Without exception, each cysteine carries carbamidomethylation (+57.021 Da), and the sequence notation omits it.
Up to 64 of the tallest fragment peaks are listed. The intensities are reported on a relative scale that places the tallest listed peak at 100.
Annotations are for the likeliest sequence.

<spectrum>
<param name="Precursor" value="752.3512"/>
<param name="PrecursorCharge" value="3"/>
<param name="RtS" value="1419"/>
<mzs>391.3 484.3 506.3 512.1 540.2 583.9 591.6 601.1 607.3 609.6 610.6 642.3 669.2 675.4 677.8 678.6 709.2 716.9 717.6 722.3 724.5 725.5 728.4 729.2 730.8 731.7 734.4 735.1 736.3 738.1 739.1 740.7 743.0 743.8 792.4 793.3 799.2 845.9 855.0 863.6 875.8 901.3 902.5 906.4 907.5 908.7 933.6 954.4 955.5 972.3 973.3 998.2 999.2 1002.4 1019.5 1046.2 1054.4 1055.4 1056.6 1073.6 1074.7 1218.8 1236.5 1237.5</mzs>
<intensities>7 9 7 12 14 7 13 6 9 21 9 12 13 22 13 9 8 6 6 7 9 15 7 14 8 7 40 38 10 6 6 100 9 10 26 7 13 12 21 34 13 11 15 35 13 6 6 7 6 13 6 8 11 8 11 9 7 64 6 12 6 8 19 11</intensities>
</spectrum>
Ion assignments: {"y3": 391.3, "y4": 506.3, "y5": 607.3, "y7": 792.4, "y8": 906.4, "y9": 1019.5, "y10^2": 591.6, "y11^2": 642.3, "y12^2": 677.8, "y13^2": 734.4, "y14^2": 799.2, "y15^2": 863.6, "b8": 901.3, "b9": 972.3, "b11": 1236.5, "b12^2": 675.4, "b16^2": 875.8, "y9-NH3": 1002.4, "y13-H2O^2": 725.5, "b5-H2O": 512.1, "b9-H2O": 954.4, "b19-H2O^2": 1046.2, "b19^2 or b10-H2O": 1055.4, "y7+i": 793.3, "y8+i": 907.5, "b9-H2O+i": 955.5, "b9+i": 973.3, "b11+i": 1237.5}
Proposed sequence: EGDDIEELATYINGQTDMIK
Est. probability: 0.99
PTMs: none; Calculated mass: 2254.0311 Da; Intensity explained: 50%; Cleavages seen: 12 of 19; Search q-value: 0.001; Protein's organism: Vibrio cholerae; Precursor neutral mass: 2254.032 Da; Stretches of unproven order: E1-I5, G14-Q15, M18-K20

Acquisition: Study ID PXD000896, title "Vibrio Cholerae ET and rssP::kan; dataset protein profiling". The biological material was derived from Vibrio cholerae. The sample: strain: N16961 (El Tor O1); material: culture supernatant; genotype: wild type; medium: LB broth; fraction: gel segment 10. The protein sample was treated with trypsin for digestion. Instrument: LTQ Orbitrap Velos. The fragment scans are low resolution (about ±0.5 m/z).